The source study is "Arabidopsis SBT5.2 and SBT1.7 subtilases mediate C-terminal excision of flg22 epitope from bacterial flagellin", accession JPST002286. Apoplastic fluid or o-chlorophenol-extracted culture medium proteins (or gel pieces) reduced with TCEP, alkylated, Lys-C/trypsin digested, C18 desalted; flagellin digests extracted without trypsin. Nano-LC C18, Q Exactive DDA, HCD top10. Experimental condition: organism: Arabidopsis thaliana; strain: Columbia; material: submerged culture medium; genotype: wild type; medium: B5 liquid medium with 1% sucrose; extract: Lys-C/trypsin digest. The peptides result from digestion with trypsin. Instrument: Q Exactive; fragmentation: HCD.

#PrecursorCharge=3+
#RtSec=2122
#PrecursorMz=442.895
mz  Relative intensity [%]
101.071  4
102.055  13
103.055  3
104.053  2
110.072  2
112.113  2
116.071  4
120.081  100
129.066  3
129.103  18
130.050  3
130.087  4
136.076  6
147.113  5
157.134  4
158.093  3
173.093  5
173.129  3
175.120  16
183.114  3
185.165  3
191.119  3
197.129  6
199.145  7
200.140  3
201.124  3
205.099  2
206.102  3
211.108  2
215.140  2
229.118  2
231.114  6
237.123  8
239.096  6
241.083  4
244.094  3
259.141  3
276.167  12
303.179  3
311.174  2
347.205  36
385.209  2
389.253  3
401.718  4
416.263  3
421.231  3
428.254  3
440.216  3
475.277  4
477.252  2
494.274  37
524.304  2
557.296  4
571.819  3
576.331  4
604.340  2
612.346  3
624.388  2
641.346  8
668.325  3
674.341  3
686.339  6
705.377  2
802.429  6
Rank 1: AKEVEEFFATR (prob. 98%)
Modifications: none
Chemical formula: C60H91N15O19
Calculated monoisotopic mass: 1325.6616 Da
Share of listed intensity explained: 61%
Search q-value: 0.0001
Neutral mass: 1325.663 Da
Order not fixed by the main ion series: A1-K2, E3-V4
Peak identities:
  102.055 E immonium
  120.081 F immonium
  158.093 y1-NH3
  173.093 int AT
  175.120 y1
  183.114 b2-NH3
  200.140 b2
  201.124 int EV-CO
  211.108 int EV-H2O
  229.118 int EV
  259.141 y2-NH3
  276.167 y2
  311.174 b3-H2O
  347.205 y3
  428.254 b4
  477.252 y4-NH3
  494.274 y4
  557.296 b5
  641.346 y5
  668.325 b6-H2O
  686.339 b6